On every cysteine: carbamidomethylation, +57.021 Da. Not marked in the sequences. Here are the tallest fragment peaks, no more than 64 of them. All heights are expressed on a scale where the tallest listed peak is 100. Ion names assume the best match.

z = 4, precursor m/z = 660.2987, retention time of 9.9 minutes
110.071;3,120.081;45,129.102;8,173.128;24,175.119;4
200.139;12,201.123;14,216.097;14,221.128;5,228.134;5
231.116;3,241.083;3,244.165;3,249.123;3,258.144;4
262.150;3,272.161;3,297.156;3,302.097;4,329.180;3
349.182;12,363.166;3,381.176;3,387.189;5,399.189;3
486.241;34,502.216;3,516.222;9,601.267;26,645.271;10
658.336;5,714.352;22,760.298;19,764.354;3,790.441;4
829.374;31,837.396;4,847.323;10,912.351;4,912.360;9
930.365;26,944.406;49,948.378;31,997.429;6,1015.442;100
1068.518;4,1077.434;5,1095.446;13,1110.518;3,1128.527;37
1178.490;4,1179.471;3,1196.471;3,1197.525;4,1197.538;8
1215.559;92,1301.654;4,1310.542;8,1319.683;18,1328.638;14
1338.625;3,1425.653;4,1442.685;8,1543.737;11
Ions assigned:
* 175.119 = y(1) +R
* 262.150 = y(2) +S
* 349.182 = y(3) +S
* 486.241 = y(4) +H
* 601.267 = y(5) +D
* 714.352 = y(6) +I
* 829.374 = y(7) +D
* 944.406 = y(8) +D
* 1015.442 = y(9) +A
* 1128.527 = y(10) +L
* 1215.559 = y(11) +S
* 1328.638 = y(12) +I
* 1442.685 = y(13) +N
* 1543.737 = y(14) +T
* 258.144 = b(2) +KE
* 387.189 = b(3) +E
* 645.271 = b(5) +EE
* 760.298 = b(6) +D
* 847.323 = b(7) +S
* 948.378 = b(8) +T
* 1095.446 = b(9) +F
* 1310.542 = b(11) +TN
* 997.429 = y(9)-H2O
* 1110.518 = y(10)-H2O
* 1197.538 = y(11)-H2O
* 1425.653 = y(13)-NH3
* 837.396 = y(15)-NH3 2+
* 930.365 = b(8)-H2O
* 1077.434 = b(9)-H2O
* 1178.490 = b(10)-H2O
* 1179.471 = b(10)-NH3
* 173.128 = int(IS-CO)
* 200.139 = int(NI-CO)
* 201.123 = int(IS)
* 216.097 = int(TN)
* 221.128 = int(TF-CO)
* 228.134 = int(NI)
* 249.123 = int(TF)
* 272.161 = int(SLA)
* 302.097 = int(ADD)
* 329.180 = int(TNI)
* 363.166 = int(FTN)
* 110.071 = imm(H)
* 120.081 = imm(F)
Putative IDs:
  KEEEEDSTFTNISLADDIDHSSR, probability 99%
Elemental formula: C108H168N30O47
Monoisotopic mass: 2637.1678 Da
Mass error: -0.8 ppm
Intensity explained: 88%
Residues the ladder does not order: K1-E2

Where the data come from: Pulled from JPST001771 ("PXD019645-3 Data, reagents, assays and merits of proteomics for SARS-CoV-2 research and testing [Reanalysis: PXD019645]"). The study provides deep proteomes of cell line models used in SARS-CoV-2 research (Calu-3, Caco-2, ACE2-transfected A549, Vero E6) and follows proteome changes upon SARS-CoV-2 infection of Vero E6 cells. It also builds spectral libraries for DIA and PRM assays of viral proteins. The sample: material: cells. The protein sample was treated with trypsin for digestion. For these measurements the instrument was Orbitrap Fusion Lumos.